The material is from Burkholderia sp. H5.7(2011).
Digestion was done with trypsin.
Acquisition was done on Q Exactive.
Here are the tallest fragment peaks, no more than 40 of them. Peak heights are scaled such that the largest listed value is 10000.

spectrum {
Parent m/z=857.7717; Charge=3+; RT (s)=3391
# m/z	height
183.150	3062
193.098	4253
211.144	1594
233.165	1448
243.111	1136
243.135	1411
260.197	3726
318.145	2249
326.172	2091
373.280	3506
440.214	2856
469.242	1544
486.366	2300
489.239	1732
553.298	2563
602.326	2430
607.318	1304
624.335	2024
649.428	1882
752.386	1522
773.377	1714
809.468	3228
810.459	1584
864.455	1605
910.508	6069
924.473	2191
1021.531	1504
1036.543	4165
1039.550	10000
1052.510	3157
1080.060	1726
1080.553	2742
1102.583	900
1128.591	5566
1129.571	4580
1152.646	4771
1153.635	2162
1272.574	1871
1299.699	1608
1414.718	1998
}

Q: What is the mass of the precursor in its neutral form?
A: 2570.293 Da, the result of (m/z minus 1.00728) times 3.

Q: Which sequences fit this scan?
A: GYPIDNLAQNADFLETC(+57.02)YLLLK (near certain)

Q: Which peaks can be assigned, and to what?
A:
* 260.197 = y2
* 373.280 = y3
* 486.366 = y4
* 649.428 = y5
* 809.468 = y6
* 910.508 = y7
* 1039.550 = y8
* 1152.646 = y9
* 1299.699 = y10
* 1414.718 = y11
* 318.145 = b3
* 773.377 = b7
* 1272.574 = b12
* 1021.531 = y8-H2O
* 193.098 = a2
* 183.150 = int PI-CO
* 211.144 = int PI
* 243.111 = int QN
* 243.135 = int LE
* 326.172 = int PID
* 440.214 = int PIDN
* 553.298 = int PIDNL
* 624.335 = int PIDNLA

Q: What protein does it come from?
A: Citrate synthase (gltA, A0A118W0M6, Burkholderia ubonensis), residues 75 to 96.